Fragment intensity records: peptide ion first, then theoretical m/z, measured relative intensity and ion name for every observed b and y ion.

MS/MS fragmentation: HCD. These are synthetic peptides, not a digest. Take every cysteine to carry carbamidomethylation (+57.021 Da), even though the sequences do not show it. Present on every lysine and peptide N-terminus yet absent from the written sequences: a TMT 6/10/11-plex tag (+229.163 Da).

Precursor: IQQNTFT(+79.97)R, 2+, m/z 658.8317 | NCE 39
175.1190/10000 [y1]  343.2543/8799 [b1]  471.3128/6299 [b2]  599.3714/5298 [b3]  713.4144/6802 [b4]
814.4620/4700 [b5]  961.5305/1600 [b6]

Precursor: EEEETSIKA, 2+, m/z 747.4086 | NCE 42
359.2128/8599 [b1]  447.3128/10000 [y2]  488.2554/7002 [b2]  560.3969/3301 [y3]  617.2980/6602 [b3]
647.4290/3999 [y4]  702.8848/1700 [b8 2+]  746.3406/7300 [b4]  748.4766/3301 [y5]  847.3882/5000 [b5]
877.5192/1700 [y6]  934.4203/6499 [b6]  1006.5618/1000 [y7]  1047.5044/2500 [b7]  1135.6044/1000 [y8]

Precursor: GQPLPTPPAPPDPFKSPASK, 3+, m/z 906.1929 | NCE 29
287.1917/300 [b1]  376.2757/300 [y1]  415.2502/1899 [b2]  463.3078/200 [y2]  512.3030/300 [b3]
538.3474/200 [y6 2+]  611.8817/100 [y7 2+]  625.3871/2600 [b4]  631.3976/900 [y4]  660.4080/10000 [y8 2+]
717.9215/100 [y9 2+]  718.4297/800 [y5]  722.4398/100 [b5]  766.4479/200 [y10 2+]  814.9742/3201 [y11 2+]
823.4875/2500 [b6]  850.4928/200 [y12 2+]  899.0192/200 [y13 2+]  947.5456/2700 [y14 2+]  1000.0745/200 [b15 2+]
1043.5905/300 [b16 2+]  1046.5958/700 [y16 2+]  1075.6876/100 [y6]  1088.6301/1400 [b9]  1151.6642/300 [y18 2+]
1319.8087/1100 [y8]  1397.7626/1801 [b12]  1434.8357/100 [y9]  1531.8884/300 [y10]  1628.9412/500 [y11]
1797.0311/100 [y13]

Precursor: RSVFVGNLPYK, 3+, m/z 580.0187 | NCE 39
237.1553/200 [b2 2+]  286.6895/200 [b3 2+]  318.6996/3101 [y3 2+]  360.2237/900 [b4 2+]  376.2757/4500 [y1]
386.2713/200 [b1]  409.7579/600 [b5 2+]  438.2687/2100 [b6 2+]  495.2901/10000 [b7 2+]  539.3391/4600 [y2]
551.8322/1200 [b8 2+]  572.3718/200 [b3]  636.3918/8301 [y3]  719.4402/400 [b4]  749.4759/300 [y4]
818.5086/200 [b5]  875.5300/700 [b6]  920.5403/200 [y6]  989.5730/2400 [b7]  1102.6571/200 [b8]

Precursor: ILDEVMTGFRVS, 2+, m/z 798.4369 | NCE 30
205.1183/500 [y2]  343.2543/6499 [b1]  361.2194/500 [y3]  456.3383/3000 [b2]  508.2878/300 [y4]
565.3093/700 [y5]  571.3653/9702 [b3]  666.3569/1200 [y6]  696.3813/10000 [b10 2+]  700.4079/3201 [b4]
745.9156/4800 [b11 2+]  797.3975/1400 [y7]  896.4658/2400 [y8]  930.5168/1899 [b6]  1025.5084/5698 [y9]
1031.5645/1000 [b7]  1088.5859/700 [b8]  1140.5354/2000 [y10]  1235.6543/500 [b9]  1253.6195/2500 [y11]

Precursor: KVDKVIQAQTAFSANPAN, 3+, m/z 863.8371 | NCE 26
204.0979/571 [y2]  301.1506/10000 [y3]  401.2654/286 [b3 2+]  415.1936/1143 [y4]  685.9706/571 [b6 2+]
749.9998/857 [b7 2+]  785.5184/571 [b8 2+]  801.5234/286 [b3]  849.5477/1143 [b9 2+]  900.0715/857 [b10 2+]
935.5901/2000 [b11 2+]  1009.1243/2000 [b12 2+]  1052.6403/1428 [b13 2+]  1088.1588/1714 [b14 2+]  1145.1803/7715 [b15 2+]